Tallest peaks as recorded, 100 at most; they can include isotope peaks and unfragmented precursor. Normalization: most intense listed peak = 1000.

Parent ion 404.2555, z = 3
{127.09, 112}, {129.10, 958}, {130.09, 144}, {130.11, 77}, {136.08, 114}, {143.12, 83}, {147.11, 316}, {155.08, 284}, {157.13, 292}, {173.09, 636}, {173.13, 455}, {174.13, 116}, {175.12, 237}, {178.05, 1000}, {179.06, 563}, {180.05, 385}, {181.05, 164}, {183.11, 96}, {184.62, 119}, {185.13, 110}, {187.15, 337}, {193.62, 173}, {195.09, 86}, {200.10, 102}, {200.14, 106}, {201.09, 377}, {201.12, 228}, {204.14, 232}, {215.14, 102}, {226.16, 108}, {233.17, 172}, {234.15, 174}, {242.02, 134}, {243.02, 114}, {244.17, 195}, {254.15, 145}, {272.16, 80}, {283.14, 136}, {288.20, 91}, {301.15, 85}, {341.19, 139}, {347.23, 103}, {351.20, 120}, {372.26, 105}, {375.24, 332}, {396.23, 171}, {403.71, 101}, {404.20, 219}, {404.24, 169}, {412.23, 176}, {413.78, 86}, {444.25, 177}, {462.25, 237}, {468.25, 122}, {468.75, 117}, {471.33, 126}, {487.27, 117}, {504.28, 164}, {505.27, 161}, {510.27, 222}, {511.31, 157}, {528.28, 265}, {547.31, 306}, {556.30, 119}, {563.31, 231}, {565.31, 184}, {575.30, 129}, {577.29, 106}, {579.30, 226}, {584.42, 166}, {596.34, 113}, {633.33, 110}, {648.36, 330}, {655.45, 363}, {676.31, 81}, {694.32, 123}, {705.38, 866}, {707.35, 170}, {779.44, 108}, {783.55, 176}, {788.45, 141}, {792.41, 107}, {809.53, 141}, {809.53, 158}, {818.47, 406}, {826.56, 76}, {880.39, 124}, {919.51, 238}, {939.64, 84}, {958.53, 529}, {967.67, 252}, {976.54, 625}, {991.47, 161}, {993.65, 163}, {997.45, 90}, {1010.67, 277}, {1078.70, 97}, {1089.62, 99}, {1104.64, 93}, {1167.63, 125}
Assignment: AEAIK[Carbamyl]ALVKPK 90%
Modified residues: carbamylation on K5
Elemental formula: C55H99N15O15
Monoisotopic mass: 1209.7445 Da
Share of listed intensity explained: 21%
Source protein: Large ribosomal subunit protein eL29 (RPL29, P47914)
Residues: 69-79
Measured neutral mass: 1209.745 Da
Fragment annotation: 129.10 (y1-H2O), 130.09 (y1-NH3), 130.11 (y1-H2O 13C), 147.11 (y1), 173.09 (a2), 201.09 (b2), 226.16 (y2-H2O), 244.17 (y2), 372.26 (y3), 413.78 (y7++), 471.33 (y4), 584.42 (y5), 655.45 (y6), 809.53 (y7-NH3), 826.56 (y7), 939.64 (y8), 993.65 (y9-NH3), 1010.67 (y9)

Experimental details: Biological source: Homo sapiens. The proteins underwent trypsin digestion. Spectrometer: Orbitrap Exploris 480. Fragments with a clear isotope pattern were recalculated as singly charged ions.